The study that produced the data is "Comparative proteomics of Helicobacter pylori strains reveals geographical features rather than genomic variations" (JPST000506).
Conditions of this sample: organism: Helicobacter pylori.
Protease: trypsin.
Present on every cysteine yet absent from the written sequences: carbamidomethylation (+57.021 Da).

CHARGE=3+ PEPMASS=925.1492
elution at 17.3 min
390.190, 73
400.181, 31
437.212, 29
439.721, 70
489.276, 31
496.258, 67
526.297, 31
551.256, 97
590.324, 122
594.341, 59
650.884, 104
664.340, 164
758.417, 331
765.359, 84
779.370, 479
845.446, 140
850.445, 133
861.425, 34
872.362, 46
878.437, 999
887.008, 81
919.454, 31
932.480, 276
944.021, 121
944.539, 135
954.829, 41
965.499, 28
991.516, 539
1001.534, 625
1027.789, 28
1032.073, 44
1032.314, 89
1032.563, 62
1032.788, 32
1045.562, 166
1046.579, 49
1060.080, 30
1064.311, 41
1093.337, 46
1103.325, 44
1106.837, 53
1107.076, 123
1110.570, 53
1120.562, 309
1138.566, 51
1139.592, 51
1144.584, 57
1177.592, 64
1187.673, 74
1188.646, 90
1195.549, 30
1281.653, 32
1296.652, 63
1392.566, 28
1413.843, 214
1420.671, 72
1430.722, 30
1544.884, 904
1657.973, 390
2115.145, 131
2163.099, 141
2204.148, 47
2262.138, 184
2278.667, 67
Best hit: ALERGINITLDEEAKELIAEAGFDR (confidence 0.60); else another sequence or form (confidence 0.40)
Neutral mass: 2772.426 Da
Annotated peaks:
  437.212 y3 +FDR
  765.359 y7
  878.437 y8 +I
  439.721 y8^2
  991.516 y9 +L
  496.258 y9^2
  1120.562 y10 +E
  861.425 y8-NH3
  1430.722 y13-H2O
  590.324 b11-NH3^2
  1032.073 b19-NH3^2